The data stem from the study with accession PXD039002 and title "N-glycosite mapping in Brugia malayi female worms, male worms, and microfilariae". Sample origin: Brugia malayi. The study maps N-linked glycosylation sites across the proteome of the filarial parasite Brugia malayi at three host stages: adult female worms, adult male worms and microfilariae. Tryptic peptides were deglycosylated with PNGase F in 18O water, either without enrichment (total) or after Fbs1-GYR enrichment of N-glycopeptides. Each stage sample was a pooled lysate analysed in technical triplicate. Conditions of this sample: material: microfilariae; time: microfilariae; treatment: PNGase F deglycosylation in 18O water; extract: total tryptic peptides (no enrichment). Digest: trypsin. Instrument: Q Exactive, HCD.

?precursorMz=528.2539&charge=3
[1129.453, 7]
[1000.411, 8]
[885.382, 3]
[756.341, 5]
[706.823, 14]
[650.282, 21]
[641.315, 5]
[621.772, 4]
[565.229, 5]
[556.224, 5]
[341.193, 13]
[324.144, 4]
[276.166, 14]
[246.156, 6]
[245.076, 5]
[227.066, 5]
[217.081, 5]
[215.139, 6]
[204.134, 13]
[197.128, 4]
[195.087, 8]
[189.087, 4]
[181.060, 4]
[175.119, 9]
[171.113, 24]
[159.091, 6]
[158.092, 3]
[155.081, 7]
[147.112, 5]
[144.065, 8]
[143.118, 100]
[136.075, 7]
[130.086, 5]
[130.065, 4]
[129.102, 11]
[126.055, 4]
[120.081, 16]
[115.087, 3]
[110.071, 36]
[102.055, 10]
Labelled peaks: y1 147.112; y2 204.134; y3 341.193; y5 641.315; y6 756.341; y7 885.382; y8 1000.411; y9 1129.453; y9 2+ 565.229; y10 2+ 621.772; y11 2+ 650.282; y12 2+ 706.823; b2 171.113; y1-H2O 129.102; y1-NH3 130.086; y9-H2O 2+ 556.224; a2 143.118; internal HG 195.087; internal ED-CO 217.081; internal ED-H2O 227.066; internal ED 245.076; internal WH 324.144; Imm-E 102.055; Imm-H 110.071; Imm-W 159.091
Top candidate: GIIGIEDEDNWHGK (confidence 99%)
PTMs: none; Elemental formula: C69H103N19O24; Calculated mass: 1581.7423 Da; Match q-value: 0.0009; Protein: Transketolase (bma-tkt-1, A0A0K0IYT1); Precursor neutral mass: 1581.740 Da